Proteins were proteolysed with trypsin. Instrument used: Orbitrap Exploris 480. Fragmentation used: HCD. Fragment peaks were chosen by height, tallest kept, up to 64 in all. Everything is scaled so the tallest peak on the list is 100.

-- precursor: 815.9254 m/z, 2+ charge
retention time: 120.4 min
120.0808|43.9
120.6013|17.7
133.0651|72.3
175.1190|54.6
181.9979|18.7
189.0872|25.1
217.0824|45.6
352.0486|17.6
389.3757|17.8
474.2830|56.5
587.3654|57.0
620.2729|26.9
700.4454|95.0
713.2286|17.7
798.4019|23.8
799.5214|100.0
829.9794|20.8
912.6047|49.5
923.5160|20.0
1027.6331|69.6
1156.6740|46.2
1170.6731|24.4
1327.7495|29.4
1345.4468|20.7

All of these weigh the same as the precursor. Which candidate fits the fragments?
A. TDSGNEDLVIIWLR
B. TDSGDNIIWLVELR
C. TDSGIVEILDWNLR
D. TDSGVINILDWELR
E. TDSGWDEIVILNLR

A, that is, TDSGNEDLVIIWLR.

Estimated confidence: 99%
Fragment annotation:
y1+	175.12
a2+	189.09
b2+	217.08
y3+	474.28
y4+	587.37
y5+	700.45
y6+	799.52
y7+	912.60
y8+	1027.63
y9+	1156.67
y11+	1327.75